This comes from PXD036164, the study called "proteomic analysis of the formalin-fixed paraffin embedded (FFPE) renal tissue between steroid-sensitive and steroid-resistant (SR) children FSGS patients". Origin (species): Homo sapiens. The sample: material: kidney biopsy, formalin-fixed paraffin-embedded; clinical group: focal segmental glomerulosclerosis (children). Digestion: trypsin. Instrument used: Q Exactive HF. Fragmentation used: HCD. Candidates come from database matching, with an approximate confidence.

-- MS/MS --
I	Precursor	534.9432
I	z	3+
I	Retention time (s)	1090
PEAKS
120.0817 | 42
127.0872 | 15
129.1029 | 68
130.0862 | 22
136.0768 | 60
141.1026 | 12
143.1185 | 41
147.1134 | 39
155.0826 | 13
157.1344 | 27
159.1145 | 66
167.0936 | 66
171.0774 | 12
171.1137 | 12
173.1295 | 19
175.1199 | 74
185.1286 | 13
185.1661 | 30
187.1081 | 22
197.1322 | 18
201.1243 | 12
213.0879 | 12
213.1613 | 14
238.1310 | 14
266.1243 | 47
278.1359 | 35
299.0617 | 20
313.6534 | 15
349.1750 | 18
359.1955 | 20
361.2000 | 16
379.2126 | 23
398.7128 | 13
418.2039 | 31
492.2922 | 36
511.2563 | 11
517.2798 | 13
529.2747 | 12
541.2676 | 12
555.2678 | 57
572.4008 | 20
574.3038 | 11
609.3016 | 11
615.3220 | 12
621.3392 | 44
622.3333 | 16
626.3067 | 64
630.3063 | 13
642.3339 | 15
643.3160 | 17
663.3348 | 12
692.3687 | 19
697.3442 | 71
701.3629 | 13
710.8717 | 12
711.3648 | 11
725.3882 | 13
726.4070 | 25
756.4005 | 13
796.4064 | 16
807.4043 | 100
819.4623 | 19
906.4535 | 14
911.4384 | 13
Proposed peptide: H(cam)ALLEADVAAHQDR (likely, 65%) or (cam)-HALLEADVAAHQDR (unlikely, 5%) or another sequence or form (unlikely, 30%)
These differ only in where the modification sits.
Annotated peaks (best match): [(143.1185, "internal-VA-CO"), (157.1344, "internal-AL-CO"), (167.0936, "a1"), (171.1137, "internal-VA"), (175.1199, "y1"), (185.1286, "internal-AL"), (238.1310, "a2"), (266.1243, "b2"), (278.1359, "y4(2+)"), (313.6534, "y5(2+)"), (349.1750, "y6(2+)"), (361.2000, "b3-H2O"), (379.2126, "b3"), (398.7128, "y7(2+)"), (418.2039, "y3"), (492.2922, "b4"), (529.2747, "parent-NH3(3+)"), (555.2678, "y4"), (621.3392, "b5"), (626.3067, "y5"), (692.3687, "b6"), (697.3442, "y6"), (796.4064, "y7"), (807.4043, "b7"), (906.4535, "b8"), (911.4384, "y8")]